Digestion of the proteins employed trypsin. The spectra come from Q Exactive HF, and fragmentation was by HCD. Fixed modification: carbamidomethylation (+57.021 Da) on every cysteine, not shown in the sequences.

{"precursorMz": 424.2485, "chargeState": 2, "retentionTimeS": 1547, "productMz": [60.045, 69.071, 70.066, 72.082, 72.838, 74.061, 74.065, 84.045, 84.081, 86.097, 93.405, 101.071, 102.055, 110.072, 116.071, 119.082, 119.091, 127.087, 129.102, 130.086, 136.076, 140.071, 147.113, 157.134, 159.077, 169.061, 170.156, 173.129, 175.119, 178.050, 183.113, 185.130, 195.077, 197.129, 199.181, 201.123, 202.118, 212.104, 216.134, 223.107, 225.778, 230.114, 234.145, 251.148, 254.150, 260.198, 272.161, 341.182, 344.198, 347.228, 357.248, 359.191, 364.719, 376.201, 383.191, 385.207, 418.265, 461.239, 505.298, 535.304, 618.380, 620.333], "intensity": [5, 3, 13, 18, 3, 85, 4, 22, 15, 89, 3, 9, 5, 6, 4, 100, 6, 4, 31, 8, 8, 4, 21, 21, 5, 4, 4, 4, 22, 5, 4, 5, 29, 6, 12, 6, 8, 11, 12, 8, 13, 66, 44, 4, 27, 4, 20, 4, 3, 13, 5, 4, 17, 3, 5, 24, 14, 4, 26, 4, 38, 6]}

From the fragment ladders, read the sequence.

At charge 2+, a precursor m/z of 424.2485 gives a neutral mass of 846.482 Da.

The y series is read from the C-terminus and starts from water plus a proton (19.018):
y1 147.113: +128.095 = K
y2 234.145: +87.032 = S
y3 347.228: +113.083 = L/I
y4 418.265: +71.037 = A
y5 505.298: +87.033 = S
y6 618.380: +113.082 = L/I
MH+ minus the last y ion: 229.11 = a gap, perhaps Q + T

Combined: [229.11 Da]LSALSK. These steps give only the mass of each gap. Any L could be I.

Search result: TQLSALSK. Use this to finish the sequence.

- TQ: calculated 229.106, observed 229.11
Peptide mass: 846.481 Da (calculated).

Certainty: 99%
Ion assignments: y1 +K at 147.113 | y2 +S at 234.145 | y3 +L at 347.228 | y4 +A at 418.265 | y5 +S at 505.298 | y6 +L at 618.380 | b2 +TQ at 230.114 | y1-18 at 129.102 | y1-17 at 130.086 | y2-18 at 216.134 | y4-17^2+ at 201.123 | y7-18^2+ at 364.719 | b2-18 at 212.104 | a1 at 74.061 | a2 at 202.118 | int. AL-28 at 157.134 | int. SA at 159.077 | int. AL at 185.130 | int. LSA-18 at 254.150 | int. LSA at 272.161 | int. SALS at 359.191 | imm(S) at 60.045 | imm(Q-17) at 84.045 | imm(K-17) at 84.081 | imm(L/I) at 86.097 | imm(Q) at 101.071